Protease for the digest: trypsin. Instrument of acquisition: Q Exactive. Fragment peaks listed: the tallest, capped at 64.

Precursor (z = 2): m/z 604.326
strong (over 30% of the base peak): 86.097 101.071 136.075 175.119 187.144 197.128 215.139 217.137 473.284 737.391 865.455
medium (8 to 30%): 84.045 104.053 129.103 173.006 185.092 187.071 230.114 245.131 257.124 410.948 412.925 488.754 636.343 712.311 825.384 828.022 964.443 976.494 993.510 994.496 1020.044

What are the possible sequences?
LTQQTYGQIR, 0.99

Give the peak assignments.
L/I immonium 86.10
Q immonium 101.07
y7 865.46
y4 473.28
y6 737.39
a2 187.14
y1 175.12
b2-H2O 197.13
b2 215.14
Y immonium 136.08
Q-NH3 immonium 84.05
y5 636.34
y8 993.51
int. TQ 230.11
y8-NH3 976.49
int. QQ 257.12

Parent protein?
Precursor of dehydrogenase pyruvate dehydrogenase E1, alpha and beta subunits (PDH1, B7FZE1, Phaeodactylum tricornutum), residues 521 to 530; number of other genes with the same peptide: 2.

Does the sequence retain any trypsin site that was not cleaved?
None present.